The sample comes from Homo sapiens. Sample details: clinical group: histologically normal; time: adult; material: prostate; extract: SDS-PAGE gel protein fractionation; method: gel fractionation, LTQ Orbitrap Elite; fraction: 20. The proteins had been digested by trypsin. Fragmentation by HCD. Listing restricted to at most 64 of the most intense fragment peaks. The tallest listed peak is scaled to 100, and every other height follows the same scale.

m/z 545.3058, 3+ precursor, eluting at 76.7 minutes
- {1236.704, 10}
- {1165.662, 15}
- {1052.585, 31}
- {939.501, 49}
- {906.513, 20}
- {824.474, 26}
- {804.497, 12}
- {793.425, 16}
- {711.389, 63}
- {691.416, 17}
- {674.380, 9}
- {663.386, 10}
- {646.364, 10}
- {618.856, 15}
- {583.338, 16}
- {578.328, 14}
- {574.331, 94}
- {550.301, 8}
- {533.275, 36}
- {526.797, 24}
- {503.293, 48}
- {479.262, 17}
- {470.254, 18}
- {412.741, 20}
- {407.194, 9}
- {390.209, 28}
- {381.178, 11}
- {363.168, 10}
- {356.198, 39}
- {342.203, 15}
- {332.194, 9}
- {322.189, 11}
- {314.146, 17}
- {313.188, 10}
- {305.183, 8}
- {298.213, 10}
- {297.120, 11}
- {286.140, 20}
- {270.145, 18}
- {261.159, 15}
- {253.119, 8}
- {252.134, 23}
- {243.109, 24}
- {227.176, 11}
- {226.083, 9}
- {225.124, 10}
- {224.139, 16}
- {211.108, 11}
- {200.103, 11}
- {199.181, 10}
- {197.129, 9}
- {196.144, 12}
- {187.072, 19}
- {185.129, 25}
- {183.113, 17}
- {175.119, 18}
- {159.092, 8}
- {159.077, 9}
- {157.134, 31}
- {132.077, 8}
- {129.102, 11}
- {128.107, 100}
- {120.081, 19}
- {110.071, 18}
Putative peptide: [Acetyl]-LNQALLDLHALGSAR
Confidence: confident, 99%
Not ruled out: none close
PTMs: acetylation on the N-terminus | Monoisotopic mass: 1632.8948 Da | Cleavages seen: 11 of 14 | Organism: Homo sapiens | Order taken from the database: L1-N2, G12-A14
Interpreted peaks:
- Imm-H, 110.07
- a1, 128.11
- AL-CO internal, 157.13
- SA internal, 159.08
- y1, 175.12
- AL internal, 185.13
- LL-CO internal, 199.18
- QA internal, 200.10
- LL internal, 227.18
- NQ internal, 243.11
- b2-H2O, 252.13
- b2-NH3, 253.12
- b2, 270.15
- ALL internal, 298.21
- QAL internal, 313.19
- NQA internal, 314.15
- LHA internal, 322.19
- LLD internal, 342.20
- y7^2, 356.20
- b3-NH3, 381.18
- y4, 390.21
- y8^2, 412.74
- y9^2, 470.25
- LDLH internal, 479.26
- y5, 503.29
- y10^2, 526.80
- y6, 574.33
- y11^2, 583.34
- y12^2, 618.86
- y7, 711.39
- y8, 824.47
- y9, 939.50
- y10, 1052.59
- y11, 1165.66
- y12, 1236.70